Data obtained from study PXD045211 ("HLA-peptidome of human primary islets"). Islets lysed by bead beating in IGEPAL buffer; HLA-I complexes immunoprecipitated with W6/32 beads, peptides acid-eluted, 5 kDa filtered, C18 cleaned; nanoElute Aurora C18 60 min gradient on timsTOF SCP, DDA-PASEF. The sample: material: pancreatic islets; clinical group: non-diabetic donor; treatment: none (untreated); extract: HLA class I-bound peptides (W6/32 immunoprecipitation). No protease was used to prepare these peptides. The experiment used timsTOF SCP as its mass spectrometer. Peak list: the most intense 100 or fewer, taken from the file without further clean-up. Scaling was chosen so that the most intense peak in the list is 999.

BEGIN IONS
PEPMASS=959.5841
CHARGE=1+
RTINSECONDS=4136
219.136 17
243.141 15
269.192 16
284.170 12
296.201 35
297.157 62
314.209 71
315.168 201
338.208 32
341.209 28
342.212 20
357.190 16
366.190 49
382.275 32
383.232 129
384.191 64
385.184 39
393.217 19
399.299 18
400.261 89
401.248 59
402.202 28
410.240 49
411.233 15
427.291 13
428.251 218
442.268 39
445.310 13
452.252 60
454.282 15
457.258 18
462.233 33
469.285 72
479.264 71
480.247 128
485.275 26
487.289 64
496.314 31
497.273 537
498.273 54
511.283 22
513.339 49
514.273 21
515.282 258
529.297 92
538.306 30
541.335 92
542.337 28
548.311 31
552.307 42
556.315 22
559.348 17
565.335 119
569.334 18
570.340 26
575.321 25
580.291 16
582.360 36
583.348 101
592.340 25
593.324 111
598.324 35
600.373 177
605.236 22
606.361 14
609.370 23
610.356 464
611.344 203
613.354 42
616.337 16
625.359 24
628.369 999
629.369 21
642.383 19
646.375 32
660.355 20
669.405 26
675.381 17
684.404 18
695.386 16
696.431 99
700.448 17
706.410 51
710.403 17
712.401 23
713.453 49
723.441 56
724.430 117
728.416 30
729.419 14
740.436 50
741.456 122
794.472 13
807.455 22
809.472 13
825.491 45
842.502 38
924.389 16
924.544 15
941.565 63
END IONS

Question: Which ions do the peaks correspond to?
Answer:
219.136: y2
297.157: internal ISN-H2O
314.209: b3
315.168: internal ISN
383.232: b4-H2O
401.248: b4
427.291: y4-H2O
428.251: internal IISN
442.268: internal NLIT
445.310: y4
487.289: a5
497.273: b5-H2O
498.273: b5-H2O isotope
515.282: b5
541.335: y5-H2O
542.337: y5-H2O isotope
559.348: y5
600.373: a6
610.356: b6-H2O
611.344: b6-NH3
628.369: b6
629.369: b6 isotope
646.375: y6
713.453: a7
723.441: b7-H2O
724.430: b7-NH3
741.456: b7
825.491: b8-NH3
842.502: b8
941.565: precursor-H2O

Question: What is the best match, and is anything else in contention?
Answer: SIISNLITV
Posterior probability: 0.99

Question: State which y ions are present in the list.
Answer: y2, y4, y5 and y6.

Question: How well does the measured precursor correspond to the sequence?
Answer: Theoretical m/z 959.5772; mass error +7.2 ppm.

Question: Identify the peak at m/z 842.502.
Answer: m/z 842.502 is due to b8, that is, the first 8 residues (SIISNLIT), charge 1+.

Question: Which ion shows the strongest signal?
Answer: m/z 628.369 is b6: the first 6 residues (SIISNL), charge 1+.